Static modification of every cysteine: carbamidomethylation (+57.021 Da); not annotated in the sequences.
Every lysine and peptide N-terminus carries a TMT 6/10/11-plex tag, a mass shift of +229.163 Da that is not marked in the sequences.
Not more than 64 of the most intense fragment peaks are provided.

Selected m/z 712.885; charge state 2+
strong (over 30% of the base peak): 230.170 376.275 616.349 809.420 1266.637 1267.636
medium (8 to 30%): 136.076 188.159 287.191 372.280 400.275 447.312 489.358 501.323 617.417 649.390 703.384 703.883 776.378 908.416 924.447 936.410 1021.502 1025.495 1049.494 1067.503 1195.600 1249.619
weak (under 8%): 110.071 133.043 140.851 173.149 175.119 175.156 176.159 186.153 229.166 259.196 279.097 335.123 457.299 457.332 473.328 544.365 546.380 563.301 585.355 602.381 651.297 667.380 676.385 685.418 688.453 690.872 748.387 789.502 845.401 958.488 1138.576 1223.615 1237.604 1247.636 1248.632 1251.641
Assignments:
mz,ion
376.275,y1 +K
489.358,y2 +L
649.390,y3 +C
809.420,y4 +C
924.447,y5 +D
1025.495,y6 +T
1138.576,y7 +L
287.191,b1 +G
400.275,b2 +L
501.323,b3 +T
616.349,b4 +D
776.378,b5 +C
936.410,b6 +C
1049.494,b7 +L
259.196,a1
372.280,a2
473.328,a3
748.387,a5
908.416,a6
1021.502,a7
703.883,p-H2O++
133.043,immonium C(cam)
230.170,whole tag
Leading candidate: GLTDCCLK
P(correct): 0.99
Elemental formula: C54[13C]8H107N13[15N]2O18S2; Cleavages seen: 7 of 7; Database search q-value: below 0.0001; Protein match: Mitochondrial ornithine transporter 1 (Slc25a15, Q9WVD5); Location: 46-53; Order not shown by the fragments: none

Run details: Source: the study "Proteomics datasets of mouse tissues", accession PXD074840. The sample was prepared from Mus musculus. Enzyme: trypsin. Data were collected with HCD fragmentation on Orbitrap Exploris 240.